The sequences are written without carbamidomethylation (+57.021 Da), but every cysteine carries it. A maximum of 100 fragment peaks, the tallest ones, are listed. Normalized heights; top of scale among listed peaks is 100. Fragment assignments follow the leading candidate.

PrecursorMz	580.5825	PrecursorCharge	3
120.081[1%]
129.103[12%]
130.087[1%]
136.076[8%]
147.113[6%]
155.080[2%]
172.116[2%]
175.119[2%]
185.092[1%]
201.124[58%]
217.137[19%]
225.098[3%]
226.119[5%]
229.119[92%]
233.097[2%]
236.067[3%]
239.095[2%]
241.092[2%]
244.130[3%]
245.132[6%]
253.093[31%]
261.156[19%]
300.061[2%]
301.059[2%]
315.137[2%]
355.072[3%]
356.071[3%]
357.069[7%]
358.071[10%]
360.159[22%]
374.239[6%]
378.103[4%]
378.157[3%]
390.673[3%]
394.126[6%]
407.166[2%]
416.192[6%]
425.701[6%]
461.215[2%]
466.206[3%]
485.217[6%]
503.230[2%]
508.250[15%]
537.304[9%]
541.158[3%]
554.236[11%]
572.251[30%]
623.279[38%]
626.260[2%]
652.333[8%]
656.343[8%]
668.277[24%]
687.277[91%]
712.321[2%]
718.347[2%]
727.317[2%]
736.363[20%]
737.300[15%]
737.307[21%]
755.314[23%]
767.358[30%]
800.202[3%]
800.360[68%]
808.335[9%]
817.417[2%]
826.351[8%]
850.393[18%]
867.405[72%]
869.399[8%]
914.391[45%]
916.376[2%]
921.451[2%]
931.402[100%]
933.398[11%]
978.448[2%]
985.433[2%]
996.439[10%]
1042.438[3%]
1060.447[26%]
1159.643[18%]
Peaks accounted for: 147.113 is y1, 261.156 is y2, 374.239 is y3, 537.304 is y4, 652.333 is y5, 767.358 is y6, 914.391 is y7, 985.433 is y8, 253.093 is b2, 407.166 is b4, 554.236 is b5, 668.277 is b6, 755.314 is b7, 378.157 is b7²⁺, 826.351 is b8, 129.103 is y1-H2O, 130.087 is y1-NH3, 244.130 is y2-NH3, 850.393 is y7-CH4SO, 687.277 is y12-NH3²⁺, 737.300 is b7-H2O, 808.335 is b8-H2O, 225.098 is a2, 727.317 is a7, 394.126 is internal DDY, 416.192 is internal PGFN, 541.158 is internal M[+15.9949]DDY, 120.081 is F immonium, 136.076 is Y immonium
Potential peptides:
- DHPGFNSAM[+15.9949]DDYINK (confidence 0.99)
Modifications: oxidation on M9; Chemical formula: C74H106N20O27S; Precursor error: -0.0 ppm; Share of listed intensity explained: 35%; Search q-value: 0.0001; Source protein: Alpha-2-macroglobulin receptor-associated protein (LOC113496681, A0A7E5VTW7); Position in protein: 127-141; Taxon: Trichoplusia ni; Observed mass: 1738.726 Da; Order not fixed by the main ion series: D1-H2, P3-G4

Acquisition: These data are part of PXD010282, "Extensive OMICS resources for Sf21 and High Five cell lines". Species listed for the study: Spodoptera frugiperda and Trichoplusia ni. The sample: strain: High Five; material: cells; extract: tryptic peptides, high pH reversed-phase prefractionated; method: MaxQuant Andromeda peak list, HCD FTMS. The proteins had been digested by trypsin. Fragment peaks have been charge-reduced to 1+ wherever their charge could be determined.